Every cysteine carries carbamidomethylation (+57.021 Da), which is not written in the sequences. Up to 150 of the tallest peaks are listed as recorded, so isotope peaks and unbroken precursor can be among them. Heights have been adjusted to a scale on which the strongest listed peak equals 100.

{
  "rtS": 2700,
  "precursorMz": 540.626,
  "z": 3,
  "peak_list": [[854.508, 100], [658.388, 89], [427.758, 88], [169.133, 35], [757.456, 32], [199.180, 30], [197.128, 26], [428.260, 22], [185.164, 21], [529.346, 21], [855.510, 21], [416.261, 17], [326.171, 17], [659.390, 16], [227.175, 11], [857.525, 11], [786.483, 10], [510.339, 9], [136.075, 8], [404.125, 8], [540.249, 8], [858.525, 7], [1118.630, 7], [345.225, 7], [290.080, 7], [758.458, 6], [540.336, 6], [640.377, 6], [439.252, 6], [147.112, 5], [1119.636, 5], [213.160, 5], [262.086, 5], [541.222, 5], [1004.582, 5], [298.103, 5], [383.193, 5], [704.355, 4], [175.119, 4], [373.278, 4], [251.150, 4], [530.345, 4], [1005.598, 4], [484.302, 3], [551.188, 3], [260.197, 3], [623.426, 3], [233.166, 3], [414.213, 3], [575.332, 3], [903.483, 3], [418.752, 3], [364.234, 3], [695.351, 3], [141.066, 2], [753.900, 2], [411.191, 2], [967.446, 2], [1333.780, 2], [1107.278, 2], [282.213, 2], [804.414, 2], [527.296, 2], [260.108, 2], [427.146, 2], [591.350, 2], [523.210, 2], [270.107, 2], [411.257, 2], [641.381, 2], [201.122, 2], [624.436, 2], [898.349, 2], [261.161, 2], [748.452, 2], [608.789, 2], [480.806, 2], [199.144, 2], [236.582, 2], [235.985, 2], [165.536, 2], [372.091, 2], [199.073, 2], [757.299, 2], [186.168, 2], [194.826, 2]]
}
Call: LVCENFAYLHLLK - high
Mods: only the fixed ones
Elemental formula: C76H118N18O19S
Intensity explained: 14%
Cleavages seen: 11 of 12
Protein: Pre-rRNA-processing protein RIX1 (RIX1, P38883)
Residues: 208-220
Species: Saccharomyces cerevisiae
Precursor neutral mass: 1618.856 Da
Peak annotations: 185.164 (a2), 857.525 (y7), 786.483 (y6), 510.339 (y4), 136.075 (immonium Y), 858.525 (y7 13C), 1118.630 (y9), 147.112 (y1), 1119.636 (y9 13C), 213.160 (b2), 1004.582 (y8), 704.355 (y11++), 373.278 (y3), 260.197 (y2), 623.426 (y5), 695.351 (y11-H2O++), 753.900 (y12++), 624.436 (y5 13C), 186.168 (a2 13C)

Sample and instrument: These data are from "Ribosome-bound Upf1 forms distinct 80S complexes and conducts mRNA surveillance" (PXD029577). The sample material stems from Saccharomyces cerevisiae. The study asks when and how the nonsense-mediated mRNA decay factors Upf1, Upf2 and Upf3 associate with ribosomes in yeast. FLAG-tagged wild-type and mutant Upf proteins were immunopurified with their bound ribosomes, and the input and immunopurified ribosome fractions were analysed by mass spectrometry. Biological triplicates of each strain were measured in technical triplicate. Conditions of this sample: method: Orbitrap Fusion Lumos, C-terminal FLAG tag dataset. The enzyme used for digestion was trypsin.